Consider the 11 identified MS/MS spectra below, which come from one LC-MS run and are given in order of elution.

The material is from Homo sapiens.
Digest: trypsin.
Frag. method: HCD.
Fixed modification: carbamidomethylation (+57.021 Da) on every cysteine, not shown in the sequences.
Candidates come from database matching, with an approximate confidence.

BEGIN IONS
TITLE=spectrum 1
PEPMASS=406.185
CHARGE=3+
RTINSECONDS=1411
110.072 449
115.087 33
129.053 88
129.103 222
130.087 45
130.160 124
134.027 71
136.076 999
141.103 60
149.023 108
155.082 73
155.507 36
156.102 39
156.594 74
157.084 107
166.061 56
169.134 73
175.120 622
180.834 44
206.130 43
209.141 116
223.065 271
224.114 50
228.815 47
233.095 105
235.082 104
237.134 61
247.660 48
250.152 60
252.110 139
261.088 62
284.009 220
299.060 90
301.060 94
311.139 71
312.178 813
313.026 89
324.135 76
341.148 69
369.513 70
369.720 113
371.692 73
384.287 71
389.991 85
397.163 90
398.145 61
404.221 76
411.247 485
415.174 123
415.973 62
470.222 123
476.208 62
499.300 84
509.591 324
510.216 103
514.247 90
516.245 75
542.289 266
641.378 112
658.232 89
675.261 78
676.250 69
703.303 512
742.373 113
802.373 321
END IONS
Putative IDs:
  YN(deam)HVCMVHR | probable
From protein: Tryptophan 2,3-dioxygenase (TDO2, P48775)
Peak assignments: Imm-Y (136.08), y2 (312.18), y1 (175.12), y3 (411.25), Imm-H (110.07), y4 (542.29), internal HV-28 (209.14), b5-17 (658.23), b5 (675.26), y2^2 (156.59), b2-18 (261.09), internal HV (237.13), b3-18 (398.15), y3^2 (206.13)

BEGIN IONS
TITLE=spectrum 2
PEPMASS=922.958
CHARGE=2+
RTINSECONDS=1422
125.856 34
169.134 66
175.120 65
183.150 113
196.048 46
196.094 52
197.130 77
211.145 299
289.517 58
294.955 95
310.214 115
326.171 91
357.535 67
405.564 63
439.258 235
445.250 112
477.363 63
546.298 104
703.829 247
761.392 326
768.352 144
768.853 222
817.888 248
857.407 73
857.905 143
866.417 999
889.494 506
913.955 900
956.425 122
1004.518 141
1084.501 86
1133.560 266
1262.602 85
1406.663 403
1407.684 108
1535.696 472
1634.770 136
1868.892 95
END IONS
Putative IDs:
  LPVEGSEEDKSQTGVNR | confident
From protein: Tryptophan 2,3-dioxygenase (TDO2, P48775)
Peak assignments: y16^2 (866.42), parent-18^2 (913.96), y8 (889.49), y14 (1535.70), y13 (1406.66), y7 (761.39), b2 (211.15), y10 (1133.56), y15^2 (817.89), y13^2 (703.83), b4 (439.26), y14^2 iso1 (768.85), y14^2 (768.35), y16-17^2 (857.91), y9 (1004.52), y15 (1634.77), b9 (956.43), b3 (310.21), a2 (183.15), y4 (445.25), y5 (546.30), internal PVE (326.17), y11 (1262.60), internal PV (197.13), y16-18^2 (857.41), internal PV-28 (169.13), y1 (175.12)

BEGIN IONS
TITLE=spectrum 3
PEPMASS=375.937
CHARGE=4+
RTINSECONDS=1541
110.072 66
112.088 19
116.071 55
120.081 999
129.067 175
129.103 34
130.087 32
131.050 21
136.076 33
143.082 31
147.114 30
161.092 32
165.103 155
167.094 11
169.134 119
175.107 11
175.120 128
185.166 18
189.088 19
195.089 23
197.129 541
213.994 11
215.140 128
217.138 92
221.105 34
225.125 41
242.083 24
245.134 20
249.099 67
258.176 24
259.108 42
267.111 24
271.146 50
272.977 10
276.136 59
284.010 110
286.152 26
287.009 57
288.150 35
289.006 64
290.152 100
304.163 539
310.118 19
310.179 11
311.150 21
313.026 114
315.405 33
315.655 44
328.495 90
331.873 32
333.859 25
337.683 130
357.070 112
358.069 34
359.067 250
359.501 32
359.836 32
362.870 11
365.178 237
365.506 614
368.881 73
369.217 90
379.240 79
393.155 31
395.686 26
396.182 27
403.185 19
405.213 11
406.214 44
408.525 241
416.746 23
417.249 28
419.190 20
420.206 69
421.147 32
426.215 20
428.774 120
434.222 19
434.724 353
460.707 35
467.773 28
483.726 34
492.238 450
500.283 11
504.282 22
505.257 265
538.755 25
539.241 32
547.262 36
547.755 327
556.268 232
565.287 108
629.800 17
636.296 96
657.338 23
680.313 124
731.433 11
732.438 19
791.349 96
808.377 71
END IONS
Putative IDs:
  EIFQN(deam)GHVRDER | confident
From protein: Tryptophan 2,3-dioxygenase (TDO2, P48775)
Peak assignments: Imm-F (120.08), y2 (304.16), y8^2 (492.24), y7^2 (434.72), y9-17^2 (547.76), y9^2 (556.27), y5^2 (337.68), y1 (175.12), a2 (215.14), y7^3 (290.15), y8^3 (328.50), y10^3 (420.21), Imm-H (110.07), internal FQ (276.14), y6^3 (271.15), y10^4 iso1 (315.66), y6^2 (406.21), b2-18 (225.13), y9-18^2 (547.26), y4^2 (288.15), y8-17^2 (483.73), y10^4 (315.41), y2-18 (286.15), internal GH (195.09), y5-17 (657.34), y3 (419.19), y7-17^2 (426.22), Imm-R-17 (112.09), internal N(deam)GH (310.12), y10^2 (629.80), internal GH-28 (167.09)

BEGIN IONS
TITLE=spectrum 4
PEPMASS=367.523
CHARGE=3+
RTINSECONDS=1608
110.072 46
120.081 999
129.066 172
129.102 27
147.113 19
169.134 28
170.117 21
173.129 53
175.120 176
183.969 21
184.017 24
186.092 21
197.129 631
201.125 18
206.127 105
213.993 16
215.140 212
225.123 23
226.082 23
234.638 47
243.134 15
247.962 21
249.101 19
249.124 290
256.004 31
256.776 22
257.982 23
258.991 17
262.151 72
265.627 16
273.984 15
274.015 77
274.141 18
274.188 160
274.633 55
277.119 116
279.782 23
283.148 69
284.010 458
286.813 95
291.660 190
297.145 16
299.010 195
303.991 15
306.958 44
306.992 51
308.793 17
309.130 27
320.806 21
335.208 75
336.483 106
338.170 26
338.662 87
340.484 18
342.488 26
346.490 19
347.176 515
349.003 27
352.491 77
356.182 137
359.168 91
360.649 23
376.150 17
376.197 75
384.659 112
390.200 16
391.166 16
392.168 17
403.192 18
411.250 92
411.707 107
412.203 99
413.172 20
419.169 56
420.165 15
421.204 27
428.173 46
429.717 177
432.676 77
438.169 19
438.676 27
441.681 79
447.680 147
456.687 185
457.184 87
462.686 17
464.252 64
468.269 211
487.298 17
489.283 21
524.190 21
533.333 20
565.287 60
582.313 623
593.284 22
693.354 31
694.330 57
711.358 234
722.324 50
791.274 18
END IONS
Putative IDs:
  EIFQ(deam)NGHVR | confident
From protein: Tryptophan 2,3-dioxygenase (TDO2, P48775)
Peak assignments: Imm-F (120.08), y5 (582.31), internal FQ(deam)-28 (249.12), y6 (711.36), a2 (215.14), y4 (468.27), y5^2 (291.66), y7^2 (429.72), y1 (175.12), y2 (274.19), y6^2 (356.18), internal FQ(deam) (277.12), y3^2 (206.13), y7^3 (286.81), y3 (411.25), y5-17^2 (283.15), y5-17 (565.29), y6-17 (694.33), y4^2 (234.64), Imm-H (110.07), y7-17^2 (421.20), internal NGH (309.13), b2-18 (225.12), internal FQ(deam)N (391.17), b3 (390.20), b2 (243.13)

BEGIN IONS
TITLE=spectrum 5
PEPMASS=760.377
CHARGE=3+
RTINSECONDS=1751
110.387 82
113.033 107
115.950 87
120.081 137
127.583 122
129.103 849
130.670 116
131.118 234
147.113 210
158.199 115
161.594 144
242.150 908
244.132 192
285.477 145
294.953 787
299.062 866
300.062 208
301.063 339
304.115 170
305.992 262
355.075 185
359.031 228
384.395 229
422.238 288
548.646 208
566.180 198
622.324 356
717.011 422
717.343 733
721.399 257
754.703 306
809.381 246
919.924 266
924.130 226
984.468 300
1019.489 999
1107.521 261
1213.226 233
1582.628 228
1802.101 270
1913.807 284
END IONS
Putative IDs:
  IQAKEESEEKEEQVAEFQK | probable
From protein: Tryptophan 2,3-dioxygenase (TDO2, P48775)
Peak assignments: y17^2 (1019.49), b2 (242.15), y1-18 (129.10), y5 (622.32), parent-17^3 (754.70), y3 (422.24), y15^2 (919.92), y9 (1107.52), y6 (721.40), y1 (147.11), Imm-F (120.08)

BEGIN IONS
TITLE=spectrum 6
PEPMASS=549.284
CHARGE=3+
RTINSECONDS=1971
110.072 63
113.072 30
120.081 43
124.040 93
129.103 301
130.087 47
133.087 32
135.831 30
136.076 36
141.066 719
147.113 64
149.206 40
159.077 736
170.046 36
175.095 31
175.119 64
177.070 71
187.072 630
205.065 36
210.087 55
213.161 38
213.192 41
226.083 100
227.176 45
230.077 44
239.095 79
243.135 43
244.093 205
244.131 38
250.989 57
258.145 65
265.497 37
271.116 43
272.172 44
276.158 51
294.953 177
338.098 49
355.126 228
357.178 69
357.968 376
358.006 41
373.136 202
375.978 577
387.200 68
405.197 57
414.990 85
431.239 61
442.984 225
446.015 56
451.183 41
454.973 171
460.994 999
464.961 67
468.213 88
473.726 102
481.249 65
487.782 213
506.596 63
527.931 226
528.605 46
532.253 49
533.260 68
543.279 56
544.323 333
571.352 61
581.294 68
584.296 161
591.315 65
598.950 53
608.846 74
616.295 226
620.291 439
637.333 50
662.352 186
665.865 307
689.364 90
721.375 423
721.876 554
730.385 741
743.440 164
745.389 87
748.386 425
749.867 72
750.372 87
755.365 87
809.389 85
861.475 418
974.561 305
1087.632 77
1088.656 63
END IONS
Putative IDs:
  GEENELLLKSEQEK | confident
From protein: Tryptophan 2,3-dioxygenase (TDO2, P48775)
Peak assignments: y12^2 (730.39), a2 (159.08), b2 (187.07), y12-17^2 (721.88), y5 (620.29), y6 (748.39), y12-18^2 (721.38), y7 (861.48), y9^2 (544.32), y11^2 (665.87), y8 (974.56), y1-18 (129.10), internal EEN-18 (355.13), y8^2 (487.78), internal EN (244.09), internal EEN (373.14), internal EN-18 (226.08), b13^2 (750.37), y9 (1087.63), y10^2 (608.85), internal NEL (357.18), y4 (533.26), y2-18 (258.15), y1 (147.11), y7^2 (431.24), parent-18^3 (543.28), y2 (276.16), y1-17 (130.09), internal LL (227.18), internal EL (243.14)

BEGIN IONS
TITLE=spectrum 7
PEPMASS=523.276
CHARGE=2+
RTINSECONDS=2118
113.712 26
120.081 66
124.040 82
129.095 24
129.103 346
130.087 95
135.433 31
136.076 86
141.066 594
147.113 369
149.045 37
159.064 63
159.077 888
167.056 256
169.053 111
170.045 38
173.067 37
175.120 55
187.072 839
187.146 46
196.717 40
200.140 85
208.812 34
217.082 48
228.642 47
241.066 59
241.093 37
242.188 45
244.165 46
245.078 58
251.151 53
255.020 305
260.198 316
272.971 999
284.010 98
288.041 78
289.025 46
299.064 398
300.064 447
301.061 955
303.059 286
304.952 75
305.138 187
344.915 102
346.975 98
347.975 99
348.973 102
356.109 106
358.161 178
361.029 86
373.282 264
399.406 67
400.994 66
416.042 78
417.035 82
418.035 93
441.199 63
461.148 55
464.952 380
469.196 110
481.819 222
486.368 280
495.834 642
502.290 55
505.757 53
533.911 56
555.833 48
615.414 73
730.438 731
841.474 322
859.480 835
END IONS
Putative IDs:
  GEEN(deam)ELLLK | confident
From protein: Tryptophan 2,3-dioxygenase (TDO2, P48775)
Peak assignments: a2 (159.08), b2 (187.07), y7 (859.48), y6 (730.44), y1 (147.11), y1-18 (129.10), y7-18 (841.47), y2 (260.20), y4 (486.37), y3 (373.28), internal N(deam)EL (358.16), y1-17 (130.09), y5 (615.41), y2-18 (242.19)

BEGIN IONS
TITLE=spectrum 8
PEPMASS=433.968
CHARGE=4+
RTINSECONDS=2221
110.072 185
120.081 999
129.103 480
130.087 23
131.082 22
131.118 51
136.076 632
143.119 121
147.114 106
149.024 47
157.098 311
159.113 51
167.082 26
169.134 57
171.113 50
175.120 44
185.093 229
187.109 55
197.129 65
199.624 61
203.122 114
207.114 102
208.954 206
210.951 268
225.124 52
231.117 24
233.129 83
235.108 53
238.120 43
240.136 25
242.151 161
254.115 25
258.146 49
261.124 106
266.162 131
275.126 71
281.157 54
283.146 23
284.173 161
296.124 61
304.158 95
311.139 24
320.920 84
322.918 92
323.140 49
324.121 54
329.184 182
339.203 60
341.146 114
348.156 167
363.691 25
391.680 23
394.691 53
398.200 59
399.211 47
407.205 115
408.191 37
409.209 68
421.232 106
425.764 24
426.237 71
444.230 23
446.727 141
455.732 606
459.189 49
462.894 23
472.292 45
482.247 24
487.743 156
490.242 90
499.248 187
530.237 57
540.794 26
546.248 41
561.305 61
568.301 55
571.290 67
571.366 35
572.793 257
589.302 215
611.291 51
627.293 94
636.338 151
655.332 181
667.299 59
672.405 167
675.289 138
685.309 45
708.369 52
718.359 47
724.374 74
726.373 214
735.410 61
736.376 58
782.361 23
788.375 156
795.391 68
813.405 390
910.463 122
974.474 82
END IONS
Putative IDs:
  LQSPYFSPSASFHHK | confident
From protein: Protein chibby homolog 2 (CBY2, Q8NA61)
Peak assignments: Imm-F (120.08), Imm-Y (136.08), y8^2 (455.73), y1-18 (129.10), y7 (813.41), internal SP-28 (157.10), internal SP (185.09), b5 (589.30), y6 (726.37), y9^2 (499.25), Imm-H (110.07), b3 (329.18), y5 (655.33), internal SPY (348.16), b2 (242.15), y2 (284.17), y8-18^2 (446.73), y2-18 (266.16), y8 (910.46), y7^2 (407.21), y3 (421.23), y1 (147.11), internal PY (261.12), internal FS-28 (207.11), y8^3 (304.16), internal PSASFH (627.29), y9-18^2 (490.24), internal PY-28 (233.13), internal HH (275.13), b4 (426.24), y7-18 (795.39), b4-17 (409.21), b5-18 (571.29), a5 (561.31), y7-18^2 (398.20), b6 (736.38), y4 (568.30), internal FS (235.11), b2-17 (225.12), b6-18 (718.36), internal PYF (408.19), internal SP-18 (167.08), y6^2 (363.69), internal YF (311.14), y1-17 (130.09), internal YF-28 (283.15)

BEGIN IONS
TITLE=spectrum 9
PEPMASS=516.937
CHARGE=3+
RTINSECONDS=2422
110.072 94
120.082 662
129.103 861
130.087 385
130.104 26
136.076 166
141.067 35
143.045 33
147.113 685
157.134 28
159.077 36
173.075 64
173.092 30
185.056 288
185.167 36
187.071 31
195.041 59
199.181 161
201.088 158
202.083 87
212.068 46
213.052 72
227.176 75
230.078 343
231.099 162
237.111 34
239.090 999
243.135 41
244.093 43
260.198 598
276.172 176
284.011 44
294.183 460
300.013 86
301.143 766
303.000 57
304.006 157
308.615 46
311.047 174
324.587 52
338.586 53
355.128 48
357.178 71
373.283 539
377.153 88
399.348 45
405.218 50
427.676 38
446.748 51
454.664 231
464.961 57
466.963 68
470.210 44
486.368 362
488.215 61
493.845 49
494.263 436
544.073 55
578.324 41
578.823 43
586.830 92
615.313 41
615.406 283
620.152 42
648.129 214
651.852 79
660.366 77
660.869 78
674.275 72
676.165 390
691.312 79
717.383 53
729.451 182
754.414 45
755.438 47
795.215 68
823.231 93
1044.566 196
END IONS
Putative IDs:
  DNFKGEENELLLK | confident
From protein: Tryptophan 2,3-dioxygenase (TDO2, P48775)
Peak assignments: y1-18 (129.10), y1 (147.11), Imm-F (120.08), y2 (260.20), y3 (373.28), y8^2 (494.26), y1-17 (130.09), y4 (486.37), b2 (230.08), y5 (615.41), y9 (1044.57), y6 (729.45), internal FK (276.17), internal LL-28 (199.18), y10^2 (586.83), b3 (377.15), a2 (202.08), b6 (691.31), y11-17^2 (651.85), y11^2 iso1 (660.87), y11^2 (660.37), internal LL (227.18), b2-17 (213.05), b6-17 (674.28), internal NEL (357.18), b4-17 (488.22), y12^2 (717.38), b2-18 (212.07), internal EN (244.09), y10-17^2 iso1 (578.82), y10-17^2 (578.32), internal EL (243.14), internal GE-28 (159.08), internal GE (187.07), y1-18 iso1 (130.10)

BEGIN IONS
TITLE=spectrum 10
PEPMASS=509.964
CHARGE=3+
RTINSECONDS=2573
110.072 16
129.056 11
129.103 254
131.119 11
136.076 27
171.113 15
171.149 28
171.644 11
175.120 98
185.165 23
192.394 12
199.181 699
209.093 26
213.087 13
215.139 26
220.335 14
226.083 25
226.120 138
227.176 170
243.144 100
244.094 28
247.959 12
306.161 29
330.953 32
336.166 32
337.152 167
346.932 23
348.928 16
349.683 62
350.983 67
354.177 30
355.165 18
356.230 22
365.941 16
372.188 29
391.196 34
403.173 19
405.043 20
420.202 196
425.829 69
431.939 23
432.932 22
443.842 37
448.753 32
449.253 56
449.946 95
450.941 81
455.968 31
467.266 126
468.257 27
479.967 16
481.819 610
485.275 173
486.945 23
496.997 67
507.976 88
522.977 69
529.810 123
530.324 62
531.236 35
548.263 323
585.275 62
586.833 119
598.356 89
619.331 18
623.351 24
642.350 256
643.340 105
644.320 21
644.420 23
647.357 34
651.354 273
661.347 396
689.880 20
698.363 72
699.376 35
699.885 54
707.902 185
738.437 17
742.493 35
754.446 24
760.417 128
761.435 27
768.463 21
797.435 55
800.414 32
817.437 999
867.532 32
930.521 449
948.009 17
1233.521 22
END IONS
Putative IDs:
  LLENKIGVLQNMR | confident
From protein: Tryptophan 2,3-dioxygenase (TDO2, P48775)
Peak assignments: y7 (817.44), a2 (199.18), y8 (930.52), y5 (661.35), y4 (548.26), y11^2 (651.35), y11-18^2 (642.35), y3 (420.20), y12^2 (707.90), internal LENK (485.28), b2 (227.18), y6 (760.42), y9^2 (529.81), y10^2 (586.83), internal NK (243.14), y1 (175.12), b5 (598.36), y4-17 (531.24), b8 (867.53), y7-17 (800.41), internal ENK-18 (354.18), internal ENK (372.19), y2 (306.16), internal EN (244.09), internal EN-18 (226.08), internal NKI (356.23), y5-17 (644.32), b7 (768.46), y3-17 (403.17), internal IG (171.11)

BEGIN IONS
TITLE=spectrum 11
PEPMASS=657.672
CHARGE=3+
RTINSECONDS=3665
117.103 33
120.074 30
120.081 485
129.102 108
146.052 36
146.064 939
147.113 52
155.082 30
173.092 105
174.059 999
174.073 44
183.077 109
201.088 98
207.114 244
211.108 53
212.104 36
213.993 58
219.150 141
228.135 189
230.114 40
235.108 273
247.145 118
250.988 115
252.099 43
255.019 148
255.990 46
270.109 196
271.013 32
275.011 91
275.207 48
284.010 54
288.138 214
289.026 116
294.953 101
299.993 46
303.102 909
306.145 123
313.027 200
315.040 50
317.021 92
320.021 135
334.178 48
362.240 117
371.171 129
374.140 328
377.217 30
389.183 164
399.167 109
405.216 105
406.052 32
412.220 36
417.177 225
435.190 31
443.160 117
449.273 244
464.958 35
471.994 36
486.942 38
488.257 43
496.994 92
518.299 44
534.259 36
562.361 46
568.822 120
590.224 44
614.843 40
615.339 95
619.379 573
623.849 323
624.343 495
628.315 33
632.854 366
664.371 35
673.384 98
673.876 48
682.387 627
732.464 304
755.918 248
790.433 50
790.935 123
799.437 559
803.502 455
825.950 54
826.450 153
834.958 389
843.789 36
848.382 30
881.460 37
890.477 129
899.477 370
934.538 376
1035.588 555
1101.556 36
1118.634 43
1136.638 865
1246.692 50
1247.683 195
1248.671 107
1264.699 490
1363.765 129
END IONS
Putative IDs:
  (ac)-MEASFVQTTMALGLSSKK | confident
From protein: RUN domain-containing protein 3A (RUNDC3A, Q59EK9)
Peak assignments: b1 (174.06), a1 (146.06), b2 (303.10), y11 (1136.64), y13^2 (682.39), y6 (619.38), y15^2 (799.44), y10 (1035.59), y12-17^2 (624.34), y12 (1264.70), Imm-F (120.08), y8 (803.50), y16^2 (834.96), y9 (934.54), y17^2 (899.48), y12^2 (632.85), b3 (374.14), y12-18^2 (623.85), y7 (732.46), internal SF (235.11), y14^2 (755.92), internal SF-28 (207.11), y4 (449.27), internal VQ (228.14), y16-17^2 (826.45), internal FV-28 (219.15), y17-18^2 (890.48), y13 (1363.77), internal ASF (306.15), y11^2 (568.82), internal FV (247.15), y3 (362.24), b4-18 (443.16), internal EA-18 (183.08), y1-18 (129.10), internal ASFV (405.22), internal EA-28 (173.09), y13-18^2 (673.38), internal EA (201.09), y16-18^2 (825.95), y1 (147.11), y12-18 (1246.69), y15-18^2 (790.43), y13-17^2 (673.88), internal SFV (334.18), y2 (275.21), y5 (562.36), y10^2 (518.30), b5-18 (590.22), y11-18 (1118.63), internal QT (230.11), internal QT-18 (212.10), internal EASF (435.19)